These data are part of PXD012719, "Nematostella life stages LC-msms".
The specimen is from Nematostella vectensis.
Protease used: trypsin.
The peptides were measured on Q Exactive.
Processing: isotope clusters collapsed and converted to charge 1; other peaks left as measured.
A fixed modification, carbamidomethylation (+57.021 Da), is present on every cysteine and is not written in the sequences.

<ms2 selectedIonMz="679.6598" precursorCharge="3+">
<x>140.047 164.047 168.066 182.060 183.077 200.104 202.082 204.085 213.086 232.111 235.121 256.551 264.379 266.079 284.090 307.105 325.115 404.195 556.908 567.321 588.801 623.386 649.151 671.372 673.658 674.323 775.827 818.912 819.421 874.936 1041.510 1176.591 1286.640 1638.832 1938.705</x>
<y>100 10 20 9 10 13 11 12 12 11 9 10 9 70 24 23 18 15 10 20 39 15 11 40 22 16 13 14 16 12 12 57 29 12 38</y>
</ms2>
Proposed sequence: QANSASSSQPSSPHPAPTSAK [low, 60%]
Neutral mass: 2035.958 Da
Interpreted peaks: b2-NH3 183.077, b2 200.104, y12(2+) 588.801, y7 671.372, precursor-H2O(3+) 673.658, y17(2+) 818.912, y17(2+) isotope 819.421, y12 1176.591, y13-H2O 1286.640